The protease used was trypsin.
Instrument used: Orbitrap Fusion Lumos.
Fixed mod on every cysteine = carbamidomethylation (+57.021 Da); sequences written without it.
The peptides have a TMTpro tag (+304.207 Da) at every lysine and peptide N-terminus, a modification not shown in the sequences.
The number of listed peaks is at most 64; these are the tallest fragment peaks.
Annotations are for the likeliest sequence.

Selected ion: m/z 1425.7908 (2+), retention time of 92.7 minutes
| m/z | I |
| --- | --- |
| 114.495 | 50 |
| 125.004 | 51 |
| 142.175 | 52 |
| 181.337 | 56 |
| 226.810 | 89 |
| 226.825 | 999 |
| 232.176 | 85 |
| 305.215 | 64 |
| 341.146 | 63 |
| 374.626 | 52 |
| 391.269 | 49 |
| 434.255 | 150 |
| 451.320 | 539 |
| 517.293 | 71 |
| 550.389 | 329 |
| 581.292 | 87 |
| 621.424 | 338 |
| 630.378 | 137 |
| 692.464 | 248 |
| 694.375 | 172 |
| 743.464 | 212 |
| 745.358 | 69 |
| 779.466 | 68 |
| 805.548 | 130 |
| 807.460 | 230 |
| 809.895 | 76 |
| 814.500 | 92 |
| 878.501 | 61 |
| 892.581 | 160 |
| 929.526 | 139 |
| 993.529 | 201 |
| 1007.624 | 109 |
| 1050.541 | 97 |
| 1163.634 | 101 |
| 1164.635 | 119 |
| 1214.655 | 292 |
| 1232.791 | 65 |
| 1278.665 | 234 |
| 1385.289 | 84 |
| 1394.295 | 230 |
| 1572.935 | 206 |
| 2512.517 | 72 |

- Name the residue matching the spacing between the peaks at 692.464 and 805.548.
  Spacing 113.084 -> leucine or isoleucine (L/I), residue mass 113.084.

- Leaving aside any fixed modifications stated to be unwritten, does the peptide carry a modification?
  Yes. What should be reported: oxidation on M2.

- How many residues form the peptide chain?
  A total of 21 residues.

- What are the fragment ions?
  451.320 [y1]; 550.389 [y2]; 621.424 [y3]; 692.464 [y4]; 805.548 [y5]; 892.581 [y6]; 1232.791 [y9]; 1572.935 [y12]; 929.526 [y15++]; 434.255 [b1]; 581.292 [b2]; 694.375 [b3]; 807.460 [b4]; 878.501 [b5]; 993.529 [b6]; 1050.541 [b7]; 1163.634 [b8]; 1278.665 [b9]; 517.293 [b2-CH4SO]; 630.378 [b3-CH4SO]; 743.464 [b4-CH4SO]; 814.500 [b5-CH4SO]; 1214.655 [b9-CH4SO]; 779.466 [a4]; 341.146 [internal PNE]; 305.215 [cleaved tag]; 1164.635 [b8 iso1]

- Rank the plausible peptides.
  EM(ox)LIADGIDPNELLNSLAAVK, secure

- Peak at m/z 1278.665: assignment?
  m/z: 1278.665 | Ion: b9 | Description: the first 9 residues (EMLIADGID), charge 1+

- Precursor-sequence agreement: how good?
  Computed m/z 1425.7925, giving -1.2 ppm error.